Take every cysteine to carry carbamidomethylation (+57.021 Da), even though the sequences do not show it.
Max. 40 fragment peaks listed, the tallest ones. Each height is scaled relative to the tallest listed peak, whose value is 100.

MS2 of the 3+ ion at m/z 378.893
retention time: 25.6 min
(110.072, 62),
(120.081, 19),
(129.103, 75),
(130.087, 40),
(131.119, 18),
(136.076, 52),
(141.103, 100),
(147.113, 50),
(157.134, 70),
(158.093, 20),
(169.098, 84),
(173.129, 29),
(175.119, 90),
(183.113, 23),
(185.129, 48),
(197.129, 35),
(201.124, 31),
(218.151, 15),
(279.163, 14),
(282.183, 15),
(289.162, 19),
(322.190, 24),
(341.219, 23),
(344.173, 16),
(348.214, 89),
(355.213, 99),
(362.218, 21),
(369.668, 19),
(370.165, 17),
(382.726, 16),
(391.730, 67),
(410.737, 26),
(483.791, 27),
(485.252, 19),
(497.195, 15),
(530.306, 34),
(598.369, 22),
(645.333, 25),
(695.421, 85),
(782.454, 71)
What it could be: {"APALSPTRPPK": "99%"}
Chemical formula: C51H87N15O14
Monoisotopic mass: 1133.6557 Da
Share of listed intensity explained: 65%
Bonds covered: 7 of 10
Precursor neutral mass: 1133.657 Da
Peaks accounted for: 129.103: y1-H2O | 130.087: y1-NH3 | 141.103: a2 | 147.113: y1 | 157.134: int(AL-CO) | 169.098: b2 | 173.129: int(LS-CO) | 183.113: int(LS-H2O) | 185.129: int(AL) | 201.124: int(LS) | 282.183: int(PAL) | 341.219: y3 | 348.214: y6++ | 355.213: y10+++ | 382.726: y7-H2O++ | 391.730: y7++ | 483.791: y9++ | 598.369: y5 | 695.421: y6 | 782.454: y7

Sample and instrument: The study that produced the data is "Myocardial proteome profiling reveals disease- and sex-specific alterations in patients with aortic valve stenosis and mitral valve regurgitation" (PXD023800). The sample comes from Homo sapiens. Conditions of this sample: run type: pooled QC; method: Q Exactive HF-X, label-free data-dependent acquisition, unfractionated. Digestion enzyme: trypsin. The fragments were produced by HCD.